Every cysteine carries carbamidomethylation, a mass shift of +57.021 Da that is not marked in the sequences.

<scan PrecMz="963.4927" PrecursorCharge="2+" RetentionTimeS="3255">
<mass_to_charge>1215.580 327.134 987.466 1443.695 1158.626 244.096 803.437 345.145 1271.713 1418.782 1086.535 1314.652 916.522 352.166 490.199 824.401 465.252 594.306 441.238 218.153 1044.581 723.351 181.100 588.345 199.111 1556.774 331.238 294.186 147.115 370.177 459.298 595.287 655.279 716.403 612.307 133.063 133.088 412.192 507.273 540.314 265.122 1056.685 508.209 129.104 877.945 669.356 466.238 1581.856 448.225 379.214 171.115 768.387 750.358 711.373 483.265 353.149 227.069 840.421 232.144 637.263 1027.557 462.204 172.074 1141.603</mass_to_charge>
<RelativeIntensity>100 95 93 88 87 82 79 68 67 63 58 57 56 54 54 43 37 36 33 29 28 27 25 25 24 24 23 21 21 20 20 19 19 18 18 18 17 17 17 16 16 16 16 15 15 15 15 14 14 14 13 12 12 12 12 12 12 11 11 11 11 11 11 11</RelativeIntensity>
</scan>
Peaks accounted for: y1-H2O 129.10; y1 147.12; y2 218.15; b2-NH3 227.07; b2 244.10; int. TY 265.12; b3-H2O 327.13; y3 331.24; b3 345.15; int. TYF 412.19; y4 459.30; b4-H2O 490.20; b4 508.21; y5 588.35; b5 655.28; y6 716.40; b6-H2O 750.36; y7 803.44; y8 916.52; y9-NH3 1027.56; y9 1044.58; y10-NH3 1141.60; y10 1158.63; y11 1271.71; y12 1418.78; y13 1581.86
Sequence: DQTYFLNQLSQEQLAK (confidence 0.90)
Modifications: none
Calculated monoisotopic mass: 1924.9531 Da
Precursor mass error: +9.2 ppm
Matched intensity: 48%
Protein's organism: Carnobacterium divergens
Measured neutral mass: 1924.971 Da
Residues the ladder does not order: D1-Q2
Probably mixed in: GNPTIEVEVYTESGAFGR, 2+, precursor 963.48. Ions: b2 172.07; y2 232.14; b4 370.18; y3 379.21; b5 483.27; y5 507.27; y6 594.31; b6 612.31; b7 711.37; y7 723.35; y8 824.40; b8 840.42; y9 987.47; y10 1086.54; y11 1215.58; y12 1314.65; y13 1443.70; y14 1556.77

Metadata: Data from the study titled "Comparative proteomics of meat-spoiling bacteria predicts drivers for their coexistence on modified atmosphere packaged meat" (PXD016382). Proteins were cut into peptides with trypsin. Peptides were fragmented with HCD and the spectra were recorded on Q Exactive HF-X.